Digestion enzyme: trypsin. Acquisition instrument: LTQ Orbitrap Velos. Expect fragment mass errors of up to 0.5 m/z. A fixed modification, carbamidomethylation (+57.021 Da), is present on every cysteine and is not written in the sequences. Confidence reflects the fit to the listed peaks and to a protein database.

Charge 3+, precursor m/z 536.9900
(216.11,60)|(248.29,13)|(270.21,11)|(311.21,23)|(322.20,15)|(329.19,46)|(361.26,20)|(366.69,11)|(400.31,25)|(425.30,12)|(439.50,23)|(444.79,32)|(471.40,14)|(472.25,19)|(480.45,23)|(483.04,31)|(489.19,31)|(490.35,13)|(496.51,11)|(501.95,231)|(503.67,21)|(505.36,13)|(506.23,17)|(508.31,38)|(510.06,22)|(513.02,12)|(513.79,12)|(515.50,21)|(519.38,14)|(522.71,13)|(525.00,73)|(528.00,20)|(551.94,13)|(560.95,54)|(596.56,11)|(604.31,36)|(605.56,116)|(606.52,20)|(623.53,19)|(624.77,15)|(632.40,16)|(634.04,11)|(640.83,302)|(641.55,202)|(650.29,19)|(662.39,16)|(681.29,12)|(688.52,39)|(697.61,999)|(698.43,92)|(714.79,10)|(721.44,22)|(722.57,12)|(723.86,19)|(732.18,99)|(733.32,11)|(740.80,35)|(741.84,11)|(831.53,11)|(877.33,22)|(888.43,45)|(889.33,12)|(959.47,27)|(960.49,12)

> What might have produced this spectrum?
SKIAHLAGVKDQLTK (0.99)

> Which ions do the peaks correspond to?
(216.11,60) b2|(248.29,13) n/a|(270.21,11) n/a|(311.21,23) b3-H2O|(322.20,15) n/a|(329.19,46) b3|(361.26,20) n/a|(366.69,11) n/a|(400.31,25) b4|(425.30,12) n/a|(439.50,23) b9++|(444.79,32) y8++|(471.40,14) n/a|(472.25,19) n/a|(480.45,23) y9++|(483.04,31) n/a|(489.19,31) y4|(490.35,13) y4 M+1|(496.51,11) n/a|(501.95,231) y14-H2O+++|(503.67,21) n/a|(505.36,13) n/a|(506.23,17) n/a|(508.31,38) n/a|(510.06,22) n/a|(513.02,12) n/a|(513.79,12) n/a|(515.50,21) n/a|(519.38,14) n/a|(522.71,13) n/a|(525.00,73) n/a|(528.00,20) n/a|(551.94,13) n/a|(560.95,54) b11++|(596.56,11) n/a|(604.31,36) y5|(605.56,116) y11++|(606.52,20) n/a|(623.53,19) n/a|(624.77,15) n/a|(632.40,16) n/a|(634.04,11) n/a|(640.83,302) y12++|(641.55,202) n/a|(650.29,19) n/a|(662.39,16) n/a|(681.29,12) n/a|(688.52,39) n/a|(697.61,999) y13++|(698.43,92) n/a|(714.79,10) n/a|(721.44,22) b7|(722.57,12) b7 M+1|(723.86,19) n/a|(732.18,99) y6 or b14++|(733.32,11) n/a|(740.80,35) n/a|(741.84,11) n/a|(831.53,11) n/a|(877.33,22) b9|(888.43,45) y8|(889.33,12) y8 M+1|(959.47,27) y9|(960.49,12) y9 M+1